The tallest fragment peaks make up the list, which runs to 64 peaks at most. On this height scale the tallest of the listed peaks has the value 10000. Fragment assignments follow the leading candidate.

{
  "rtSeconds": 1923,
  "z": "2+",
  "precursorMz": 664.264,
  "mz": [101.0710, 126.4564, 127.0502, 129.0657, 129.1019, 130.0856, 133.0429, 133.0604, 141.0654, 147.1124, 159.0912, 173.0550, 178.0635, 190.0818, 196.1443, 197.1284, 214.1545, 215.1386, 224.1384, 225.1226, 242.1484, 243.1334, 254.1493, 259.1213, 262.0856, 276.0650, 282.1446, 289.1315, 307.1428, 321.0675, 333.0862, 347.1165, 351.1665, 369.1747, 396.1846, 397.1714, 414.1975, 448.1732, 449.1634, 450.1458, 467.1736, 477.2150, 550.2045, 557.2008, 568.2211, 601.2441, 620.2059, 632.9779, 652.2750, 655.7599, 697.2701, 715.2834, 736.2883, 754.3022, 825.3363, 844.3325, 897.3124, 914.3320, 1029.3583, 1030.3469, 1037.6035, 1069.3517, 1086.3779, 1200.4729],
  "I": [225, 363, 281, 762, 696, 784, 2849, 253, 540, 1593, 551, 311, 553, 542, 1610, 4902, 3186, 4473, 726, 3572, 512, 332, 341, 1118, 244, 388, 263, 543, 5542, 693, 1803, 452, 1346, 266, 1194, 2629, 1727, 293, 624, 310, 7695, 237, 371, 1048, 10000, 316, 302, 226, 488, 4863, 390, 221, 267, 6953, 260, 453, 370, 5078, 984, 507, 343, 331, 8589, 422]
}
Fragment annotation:
- 101.0710: a1
- 129.1019: y1-18
- 130.0856: y1-17
- 133.0429: Imm-C(cam)
- 147.1124: y1
- 159.0912: Imm-W
- 173.0550: internal GD
- 214.1545: a2
- 224.1384: b2-18
- 225.1226: b2-17
- 242.1484: b2
- 262.0856: internal TC[Carbamidomethyl]
- 276.0650: internal DC[Carbamidomethyl]
- 282.1446: b3-17
- 289.1315: y2-18
- 307.1428: y2
- 321.0675: internal C[Carbamidomethyl]C[Carbamidomethyl]
- 333.0862: internal GDC[Carbamidomethyl]
- 347.1165: internal C[Carbamidomethyl]W
- 396.1846: b4-18
- 397.1714: b4-17
- 414.1975: b4
- 449.1634: y3-18
- 450.1458: y3-17
- 467.1736: y3
- 550.2045: y4-18
- 557.2008: b5-17
- 568.2211: y4
- 736.2883: y5-18
- 754.3022: y5
- 844.3325: b7-17
- 897.3124: y6-17
- 914.3320: y6
- 1029.3583: y7
- 1069.3517: y8-17
- 1086.3779: y8
Top candidate: QLGDC[Carbamidomethyl]WTC[Carbamidomethyl]C[Carbamidomethyl]K
Confidence: very high, 99%
Chemical formula: C53H82N16O18S3 | Calculated mass: 1326.5155 Da | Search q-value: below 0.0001 | From protein: Uncharacterized protein (SMACR_05197, A0A8S8ZSJ1) | Protein's organism: Sordaria macrospora | Precursor neutral mass: 1326.513 Da

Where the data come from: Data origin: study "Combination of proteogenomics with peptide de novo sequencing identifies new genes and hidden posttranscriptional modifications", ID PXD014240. The sample was sourced from Sordaria macrospora. Sample conditions: strain: R19027 (wild type); genotype: wild type; genome: PRJNA391581; material: mycelium; time: 7 days; medium: BMM liquid medium; method: trypsin digestion, pH 8. Enzyme: trypsin.